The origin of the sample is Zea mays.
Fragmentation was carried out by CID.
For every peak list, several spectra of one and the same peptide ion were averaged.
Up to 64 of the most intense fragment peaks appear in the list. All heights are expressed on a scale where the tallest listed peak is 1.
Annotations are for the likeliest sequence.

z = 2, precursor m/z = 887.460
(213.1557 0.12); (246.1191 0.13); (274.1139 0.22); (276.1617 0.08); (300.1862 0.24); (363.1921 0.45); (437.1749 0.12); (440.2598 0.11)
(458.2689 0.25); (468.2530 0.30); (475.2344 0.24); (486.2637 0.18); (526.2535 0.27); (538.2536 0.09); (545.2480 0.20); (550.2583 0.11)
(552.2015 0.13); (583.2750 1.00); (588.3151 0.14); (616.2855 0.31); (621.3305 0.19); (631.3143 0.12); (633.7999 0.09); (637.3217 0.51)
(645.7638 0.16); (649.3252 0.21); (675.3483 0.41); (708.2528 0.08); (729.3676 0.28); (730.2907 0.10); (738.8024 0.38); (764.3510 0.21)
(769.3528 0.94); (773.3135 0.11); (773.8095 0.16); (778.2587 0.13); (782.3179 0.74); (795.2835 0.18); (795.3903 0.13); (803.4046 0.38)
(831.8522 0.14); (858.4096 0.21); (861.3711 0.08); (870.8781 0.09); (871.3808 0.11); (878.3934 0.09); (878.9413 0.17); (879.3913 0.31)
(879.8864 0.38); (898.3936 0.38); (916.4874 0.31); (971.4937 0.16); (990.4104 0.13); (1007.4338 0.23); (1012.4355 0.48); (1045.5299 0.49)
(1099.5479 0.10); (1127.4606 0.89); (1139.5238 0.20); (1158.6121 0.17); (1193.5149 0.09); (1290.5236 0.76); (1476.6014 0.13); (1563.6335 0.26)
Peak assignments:
  475.2344 y3 +NWR
  588.3151 y4 +I
  675.3483 y5 +S
  803.4046 y6 +Q
  916.4874 y7 +L
  1045.5299 y8 +E
  1158.6121 y9 +I
  795.3903 y14^2+
  545.2480 b6
  616.2855 b7 +A
  729.3676 b8 +I
  858.4096 b9 +E
  971.4937 b10 +L
  1099.5479 b11 +Q
  878.9413 parent-NH3^2+
Sequence: IAASSDAIELQSINWR - confident, 99%
Calculated monoisotopic mass: 1772.9057 Da
Share of listed intensity explained: 22%
Cleavages seen: 9 of 15